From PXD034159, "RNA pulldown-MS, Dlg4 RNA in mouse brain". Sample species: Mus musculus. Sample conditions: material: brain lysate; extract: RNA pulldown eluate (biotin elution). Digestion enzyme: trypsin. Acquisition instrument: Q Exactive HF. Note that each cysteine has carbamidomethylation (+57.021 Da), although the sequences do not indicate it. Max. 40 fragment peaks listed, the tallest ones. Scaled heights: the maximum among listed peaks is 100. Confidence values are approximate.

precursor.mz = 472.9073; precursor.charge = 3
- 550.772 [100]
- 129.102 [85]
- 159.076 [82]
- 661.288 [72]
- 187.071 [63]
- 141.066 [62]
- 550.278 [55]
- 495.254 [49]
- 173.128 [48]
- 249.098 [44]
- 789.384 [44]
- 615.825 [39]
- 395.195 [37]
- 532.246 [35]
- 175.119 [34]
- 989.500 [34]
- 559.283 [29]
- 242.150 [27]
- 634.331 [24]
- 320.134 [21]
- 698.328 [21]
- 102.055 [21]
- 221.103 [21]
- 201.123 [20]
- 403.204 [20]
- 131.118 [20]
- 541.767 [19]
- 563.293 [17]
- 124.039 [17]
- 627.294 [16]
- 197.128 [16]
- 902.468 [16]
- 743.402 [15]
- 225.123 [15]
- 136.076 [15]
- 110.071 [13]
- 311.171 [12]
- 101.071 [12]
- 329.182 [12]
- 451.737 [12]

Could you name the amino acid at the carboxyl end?
Residue: arginine (R).

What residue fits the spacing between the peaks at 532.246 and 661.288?
The gap comes to 129.042. The residue that fits is glutamate (E), residue mass 129.043.

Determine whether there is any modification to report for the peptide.
Modifications to report: none.

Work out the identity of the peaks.
175.119,y1 +R
403.204,y3 +NN
532.246,y4 +E
661.288,y5 +E
789.384,y6 +K
395.195,y6^2+
902.468,y7 +L
451.737,y7^2+
989.500,y8 +S
495.254,y8^2+
559.283,y9^2+ +Q
615.825,y10^2+ +I
187.071,b2 +GE
550.278,y9-18^2+
550.772,y9-17^2+
159.076,a2
173.128,SL-28 internal
201.123,SL internal
242.150,IQ internal
311.171,IQS-18 internal
329.182,IQS internal
101.071,imm Q
102.055,imm E

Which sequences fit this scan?
GEIQSLKEENNR - confident, 99%